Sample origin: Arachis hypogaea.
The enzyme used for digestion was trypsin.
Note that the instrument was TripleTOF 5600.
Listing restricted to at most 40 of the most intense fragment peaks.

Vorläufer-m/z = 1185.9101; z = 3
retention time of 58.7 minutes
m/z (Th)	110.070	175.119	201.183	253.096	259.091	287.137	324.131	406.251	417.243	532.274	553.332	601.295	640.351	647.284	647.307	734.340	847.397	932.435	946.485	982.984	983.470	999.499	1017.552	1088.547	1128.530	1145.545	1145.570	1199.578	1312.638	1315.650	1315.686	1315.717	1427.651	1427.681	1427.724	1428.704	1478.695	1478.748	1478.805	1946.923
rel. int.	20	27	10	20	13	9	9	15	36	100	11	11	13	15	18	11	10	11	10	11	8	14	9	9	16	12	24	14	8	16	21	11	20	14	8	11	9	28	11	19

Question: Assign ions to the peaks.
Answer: {"175.119": "y1 +R", "417.243": "y3 +LE", "532.274": "y4 +D", "647.307": "y5 +N[Deamidated]", "734.340": "y6 +S", "946.485": "y8 +VI", "1088.547": "y10 +AA", "1145.570": "y11 +G", "1315.686": "y13 +GL", "1478.748": "y14 +Y", "553.332": "b2 +[iTRAQ8plex]-TF", "640.351": "b3 +S", "999.499": "b6 +TEE", "1128.530": "b7 +E", "1199.578": "b8 +A", "1312.638": "b9 +L", "1427.681": "b10 +D", "932.435": "b14^2", "982.984": "b15^2 +T", "287.137": "y2-NH3", "1946.923": "b15-H2O", "259.091": "int EE", "324.131": "int AHD", "110.070": "H immonium"}

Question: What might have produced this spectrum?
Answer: [iTRAQ8plex]-TFSTEEEALDLAHDTIYGLGAAVISN[Deamidated]DLER [very strong, 99%]

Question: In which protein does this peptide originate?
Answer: aminobutyraldehyde dehydrogenase (Ahy_B01g057143, A0A445B0H8), residues 403 to 432; it is shared, with other genes numbering 1.

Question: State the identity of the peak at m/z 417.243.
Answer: At m/z 417.243: y3, corresponding to the last 3 residues (LER), charge 1+.